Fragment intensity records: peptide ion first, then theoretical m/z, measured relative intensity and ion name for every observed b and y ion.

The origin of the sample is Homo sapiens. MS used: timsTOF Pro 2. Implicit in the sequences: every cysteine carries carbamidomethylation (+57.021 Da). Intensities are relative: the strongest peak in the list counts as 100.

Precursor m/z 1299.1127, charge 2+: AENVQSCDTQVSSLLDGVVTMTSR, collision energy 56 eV
363.199 | 38 = y3
595.287 | 100 = y5
694.355 | 42 = y6
850.445 | 39 = y8
1078.556 | 27 = y10

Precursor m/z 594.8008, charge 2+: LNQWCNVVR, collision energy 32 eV
228.134 | 11 = b2
274.187 | 13 = y2
356.193 | 15 = b3
373.256 | 11 = y3
487.299 | 39 = y4
542.272 | 13 = b4
647.329 | 88 = y5
702.303 | 10 = b5
816.346 | 1 = b6
833.409 | 100 = y6
915.414 | 11 = b7
961.467 | 58 = y7
1014.483 | 8 = b8
1075.510 | 10 = y8

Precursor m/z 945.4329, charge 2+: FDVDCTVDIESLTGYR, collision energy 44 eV
362.171 | 42 = b3
395.204 | 100 = y3
477.198 | 64 = b4
496.251 | 51 = y4
825.410 | 40 = y7
938.494 | 50 = y8
952.372 | 4 = b8
1053.521 | 40 = y9

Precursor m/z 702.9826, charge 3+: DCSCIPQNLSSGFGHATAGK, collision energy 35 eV
276.065 | 28 = b2
363.097 | 17 = b3
376.219 | 27 = y4
394.706 | 61 = y8++
447.256 | 23 = y5
523.128 | 26 = b4
584.315 | 37 = y6
623.812 | 30 = y13++
636.212 | 16 = b5
641.337 | 50 = y7
687.842 | 42 = y14++
736.368 | 100 = y15++
788.405 | 20 = y8
792.910 | 31 = y16++
845.426 | 23 = y9
872.925 | 31 = y17++
916.441 | 44 = y18++
932.458 | 32 = y10
975.366 | 16 = b8
1019.490 | 29 = y11
1132.575 | 34 = y12
1246.617 | 11 = y13
1471.729 | 33 = y15

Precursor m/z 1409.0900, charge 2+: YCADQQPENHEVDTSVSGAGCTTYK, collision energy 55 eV
512.271 | 88 = y4
800.361 | 100 = y7
1043.483 | 65 = y10
1130.515 | 56 = y11
1346.589 | 59 = y13

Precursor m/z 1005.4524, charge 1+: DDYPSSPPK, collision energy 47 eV
341.218 | 85 = y3
428.250 | 82 = y4
612.335 | 41 = y6
762.294 | 85 = b7
775.398 | 100 = y7

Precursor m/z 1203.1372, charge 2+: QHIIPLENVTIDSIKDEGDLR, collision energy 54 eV
379.209 | 100 = b3
492.293 | 92 = b4
589.294 | 56 = y5
1032.532 | 29 = y9
1147.559 | 80 = y10

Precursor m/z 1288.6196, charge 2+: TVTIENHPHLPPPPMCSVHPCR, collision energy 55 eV
432.202 | 100 = y3
668.330 | 73 = y5
795.400 | 32 = b7
1142.595 | 53 = b10
1337.591 | 22 = y11
1434.644 | 44 = y12

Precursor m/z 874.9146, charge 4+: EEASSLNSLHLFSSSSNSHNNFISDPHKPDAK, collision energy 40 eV
330.130 | 40 = b3
396.722 | 53 = y7++
430.230 | 25 = y4
454.235 | 40 = y8++
792.436 | 34 = y7
838.892 | 68 = b16++
907.463 | 48 = y8
1041.485 | 100 = y19++
1415.680 | 33 = b13

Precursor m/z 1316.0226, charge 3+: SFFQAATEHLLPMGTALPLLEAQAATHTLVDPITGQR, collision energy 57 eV
360.199 | 33 = y3
510.233 | 32 = b9++
581.272 | 69 = b5
618.838 | 70 = y11++
652.309 | 100 = b6
671.383 | 48 = y6
786.410 | 47 = y7
885.479 | 32 = y8
908.459 | 61 = b17++
1019.458 | 29 = b9
1066.079 | 80 = y20++
1099.611 | 24 = y10
1132.542 | 52 = b10
1245.626 | 32 = b11
1351.221 | 39 = y26++
1408.754 | 22 = y13

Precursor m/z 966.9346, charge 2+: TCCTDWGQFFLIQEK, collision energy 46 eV
404.214 | 76 = y3
422.116 | 26 = b3
517.298 | 100 = y4
523.164 | 39 = b4
630.382 | 33 = y5
638.191 | 46 = b5
777.451 | 41 = y6
824.270 | 12 = b6
1009.350 | 24 = b8
1052.578 | 16 = y8
1109.599 | 28 = y9
1295.678 | 37 = y10
1410.705 | 15 = y11

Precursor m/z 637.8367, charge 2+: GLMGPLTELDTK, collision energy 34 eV
363.187 | 38 = y3
476.271 | 83 = y4
605.314 | 100 = y5
670.359 | 52 = b7
706.362 | 36 = y6
819.446 | 40 = y7
916.499 | 81 = y8
973.520 | 65 = y9
1104.561 | 34 = y10

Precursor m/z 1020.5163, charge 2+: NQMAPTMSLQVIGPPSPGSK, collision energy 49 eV
243.109 | 100 = b2
374.149 | 78 = b3
388.219 | 42 = y4
445.186 | 59 = b4
475.251 | 44 = y5
572.304 | 59 = y6
669.357 | 55 = y7
726.378 | 38 = y8
774.327 | 44 = b7
839.462 | 39 = y9
861.359 | 25 = b8
938.531 | 32 = y10
1066.589 | 24 = y11
1201.570 | 12 = b11
1266.705 | 48 = y13
1371.676 | 49 = b13
1595.846 | 30 = y16

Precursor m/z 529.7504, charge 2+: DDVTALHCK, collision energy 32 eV
431.177 | 47 = b4
444.202 | 100 = y3
557.286 | 55 = y4
628.324 | 56 = y5
729.371 | 73 = y6
828.440 | 55 = y7